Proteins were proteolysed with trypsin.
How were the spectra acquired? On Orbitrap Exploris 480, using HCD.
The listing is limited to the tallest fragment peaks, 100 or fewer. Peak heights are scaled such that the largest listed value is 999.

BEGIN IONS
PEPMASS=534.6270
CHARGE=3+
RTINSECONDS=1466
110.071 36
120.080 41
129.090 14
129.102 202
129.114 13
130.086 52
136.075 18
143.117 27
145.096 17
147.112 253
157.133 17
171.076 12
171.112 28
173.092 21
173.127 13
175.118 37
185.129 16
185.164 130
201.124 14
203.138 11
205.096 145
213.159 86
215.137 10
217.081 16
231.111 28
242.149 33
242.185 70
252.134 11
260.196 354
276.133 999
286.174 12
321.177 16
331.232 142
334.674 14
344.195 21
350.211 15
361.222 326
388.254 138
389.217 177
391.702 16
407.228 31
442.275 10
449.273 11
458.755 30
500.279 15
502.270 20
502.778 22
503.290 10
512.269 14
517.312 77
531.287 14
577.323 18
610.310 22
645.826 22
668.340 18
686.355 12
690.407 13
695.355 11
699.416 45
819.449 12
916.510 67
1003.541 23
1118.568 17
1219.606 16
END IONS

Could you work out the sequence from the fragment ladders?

At charge 3+, a precursor m/z of 534.6270 gives a neutral mass of 1600.859 Da.

y series, read from the C-terminus, starting from water plus a proton (19.018):
y1 147.112: +128.094 = K
y3 321.177: +174.065 = a gap that may be A + C, or S + S (this step gives no order)
y4 449.273: +128.096 = K
y5 577.323: +128.050 = Q
y6 690.407: +113.084 = L/I
y7 819.449: +129.042 = E
y8 916.510: +97.061 = P
y9 1003.541: +87.031 = S
y10 1118.568: +115.027 = D
y11 1219.606: +101.038 = T
Subtract the last y ion from the whole peptide (MH+): 382.26 = a stretch of undetermined residues

What the steps support is {382.26}TDSPELQK{174.065}K; they leave the rest open. L = Leu or Ile.

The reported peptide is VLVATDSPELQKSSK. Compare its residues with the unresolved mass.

382.26 = VLVA (calculated 382.258)
174.065 = SS (calculated 174.064)
Peptide mass: 1600.867 Da (calculated).

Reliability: very strong
Labelled peaks: y1-H2O+ 129.102, y1-NH3+ 130.086, y1+ 147.112, a2+ 185.164, b2+ 213.159, y3+ 321.177, y4+ 449.273, y8++ 458.755, y9++ 502.270, y5+ 577.323, y11++ 610.310, y12++ 645.826, y13-H2O++ 686.355, y6+ 690.407, y13++ 695.355, y7+ 819.449, y8+ 916.510, y9+ 1003.541, y10+ 1118.568, y11+ 1219.606